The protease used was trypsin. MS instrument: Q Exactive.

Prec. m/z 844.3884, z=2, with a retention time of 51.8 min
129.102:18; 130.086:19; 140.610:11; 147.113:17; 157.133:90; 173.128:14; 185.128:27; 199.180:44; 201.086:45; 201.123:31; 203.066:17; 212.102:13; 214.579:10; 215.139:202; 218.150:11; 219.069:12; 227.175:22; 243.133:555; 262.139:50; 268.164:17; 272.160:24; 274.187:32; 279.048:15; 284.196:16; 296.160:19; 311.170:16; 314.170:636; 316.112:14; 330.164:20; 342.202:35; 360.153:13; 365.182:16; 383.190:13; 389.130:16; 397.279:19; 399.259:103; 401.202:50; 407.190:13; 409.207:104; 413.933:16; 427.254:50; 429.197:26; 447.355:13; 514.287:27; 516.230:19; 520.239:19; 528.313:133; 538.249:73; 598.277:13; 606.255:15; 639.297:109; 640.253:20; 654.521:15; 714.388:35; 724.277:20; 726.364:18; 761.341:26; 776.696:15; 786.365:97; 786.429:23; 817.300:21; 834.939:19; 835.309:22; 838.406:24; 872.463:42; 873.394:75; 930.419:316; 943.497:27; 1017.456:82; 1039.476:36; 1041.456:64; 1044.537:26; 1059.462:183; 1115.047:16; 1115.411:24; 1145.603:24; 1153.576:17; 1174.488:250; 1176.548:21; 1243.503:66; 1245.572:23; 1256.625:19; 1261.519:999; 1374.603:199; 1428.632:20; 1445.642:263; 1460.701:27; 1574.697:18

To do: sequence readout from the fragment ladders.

The precursor at m/z 844.3884 with charge 2+ has a neutral mass of 1686.762 Da.

Start at 19.018 (water plus a proton) and follow the y series from the C-terminus:
y1 147.113: +128.095 = K
y2 262.139: +115.026 = D
y3 409.207: +147.068 = F
y4 538.249: +129.042 = E
y5 639.297: +101.048 = T
y6 786.365: +147.068 = F
y7 873.394: +87.029 = S
y8 930.419: +57.025 = G
y9 1059.462: +129.043 = E
y10 1174.488: +115.026 = D
y11 1261.519: +87.031 = S
y12 1374.603: +113.084 = L/I
y13 1445.642: +71.039 = A
Remaining mass between the last y ion and MH+: 242.13 = perhaps E + L/I, or K + N (order unknown)

Reading from the N-terminal end, the b series starts at a proton (1.007):
b2 243.133: +242.126 = perhaps E + L/I, or K + N (order unknown)
b3 314.170: +71.037 = A
b4 427.254: +113.084 = L/I
b5 514.287: +87.033 = S

Putting the steps together: <242.126>ALSDEGSFTEFDK. This is not a full sequence. Each L may be isoleucine.

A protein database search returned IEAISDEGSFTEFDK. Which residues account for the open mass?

IE weighs 242.127, for the gap of 242.126.
Its calculated mass is 1686.762 Da, and the precursor gives 1686.762.

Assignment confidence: firm, 99%
Ions assigned:
129.102  y(1)-H2O
130.086  y(1)-NH3
147.113  y(1)
157.133  int. AI-CO
173.128  int. IS-CO
185.128  int. AI
201.086  int. EA
201.123  int. IS
203.066  int. SD
215.139  a(2)
243.133  b(2)
262.139  y(2)
272.160  int. AIS
296.160  b(3)-H2O
314.170  b(3)
389.130  int. SDEG
399.259  a(4)
401.202  int. EAIS
409.207  y(3)
427.254  b(4)
514.287  b(5)
520.239  y(4)-H2O
538.249  y(4)
639.297  y(5)
786.365  y(6)
873.394  y(7)
930.419  y(8)
1041.456  y(9)-H2O
1059.462  y(9)
1174.488  y(10)
1243.503  y(11)-H2O
1261.519  y(11)
1374.603  y(12)
1445.642  y(13)